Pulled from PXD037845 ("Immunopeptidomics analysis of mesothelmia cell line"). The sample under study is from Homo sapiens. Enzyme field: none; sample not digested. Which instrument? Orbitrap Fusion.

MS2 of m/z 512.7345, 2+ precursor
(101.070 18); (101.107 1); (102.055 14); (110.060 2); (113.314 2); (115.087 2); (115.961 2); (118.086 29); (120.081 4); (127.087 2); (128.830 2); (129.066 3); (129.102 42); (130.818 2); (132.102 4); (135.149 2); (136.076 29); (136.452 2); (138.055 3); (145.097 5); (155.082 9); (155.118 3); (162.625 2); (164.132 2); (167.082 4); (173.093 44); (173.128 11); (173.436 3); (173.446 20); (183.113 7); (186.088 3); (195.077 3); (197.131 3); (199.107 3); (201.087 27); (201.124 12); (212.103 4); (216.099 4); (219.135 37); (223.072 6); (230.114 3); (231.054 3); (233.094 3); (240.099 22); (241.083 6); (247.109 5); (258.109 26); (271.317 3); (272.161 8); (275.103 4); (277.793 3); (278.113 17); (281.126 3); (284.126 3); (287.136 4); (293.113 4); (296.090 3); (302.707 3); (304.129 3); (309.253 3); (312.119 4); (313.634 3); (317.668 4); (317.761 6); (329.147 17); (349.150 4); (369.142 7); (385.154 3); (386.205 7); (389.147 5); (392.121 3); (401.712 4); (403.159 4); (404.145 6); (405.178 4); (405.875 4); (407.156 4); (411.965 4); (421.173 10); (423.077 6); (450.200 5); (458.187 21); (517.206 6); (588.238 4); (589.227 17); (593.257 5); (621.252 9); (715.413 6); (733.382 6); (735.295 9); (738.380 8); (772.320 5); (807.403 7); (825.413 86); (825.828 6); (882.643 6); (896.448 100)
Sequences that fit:
- AEQEYNATV, confident, 99%
Modifications: none; Chemical formula: C43H65N11O18; Calculated monoisotopic mass: 1023.4509 Da; Mass error: +3.5 ppm; Bond coverage: 7 of 8; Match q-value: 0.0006; Protein's organism: Homo sapiens
Fragment annotation:
ion	m/z
y1	118.086
y2	219.135
b2	201.087
b3	329.147
b4	458.187
b5	621.252
b6	735.295
y2-H2O	201.124
y3-H2O	272.161
y4-H2O	386.205
b3-NH3	312.119
a2	173.093
a5	593.257
internal NAT	287.136
internal YNA	349.150
internal EYN-H2O	389.147
internal QEY-H2O	403.159
internal EYN	407.156
internal QEY	421.173
internal YNAT	450.200
imm. Q	101.070
imm. E	102.055
imm. Y	136.076